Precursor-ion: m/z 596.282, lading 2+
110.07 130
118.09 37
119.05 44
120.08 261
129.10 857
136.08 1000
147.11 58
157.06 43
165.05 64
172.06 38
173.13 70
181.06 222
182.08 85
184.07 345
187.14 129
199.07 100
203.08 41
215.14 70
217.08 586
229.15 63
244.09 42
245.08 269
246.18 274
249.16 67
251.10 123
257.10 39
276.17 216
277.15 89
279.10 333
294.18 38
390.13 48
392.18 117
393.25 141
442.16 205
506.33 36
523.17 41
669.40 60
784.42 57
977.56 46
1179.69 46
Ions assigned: 118.09 [y1+ +V]; 246.18 [y2+ +K]; 393.25 [y3+ +F]; 506.33 [y4+ +L]; 669.40 [y5+ +Y]; 784.42 [y6+ +D]; 245.08 [b2+ +DE]; 523.17 [b4+ +YD]; 229.15 [y2-NH3+]; 390.13 [b3-H2O+]; 217.08 [a2+]; 249.16 [int YL-CO]; 251.10 [int YD-CO]; 276.17 [int FK]; 277.15 [int YL]; 279.10 [int YD]; 392.18 [int DYL]; 442.16 [int YDY]; 120.08 [immonium F]; 136.08 [immonium Y]
Peptide call: DEYDYLFKV (prob. 0.99)
PTMs: none
Calculated monoisotopic mass: 1190.5496 Da
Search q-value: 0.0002
Residues whose order the peaks leave open: D1-E2

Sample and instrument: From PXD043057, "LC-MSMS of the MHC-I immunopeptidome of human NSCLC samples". Sampled organism(s): Homo sapiens. Recorded for this sample: material: lung tumor tissue; clinical group: non-small cell lung carcinoma; extract: MHC class I immunoprecipitation (W6/32), eluted peptides. Measurement was carried out with no protease digestion. Source instrument: orbitrap.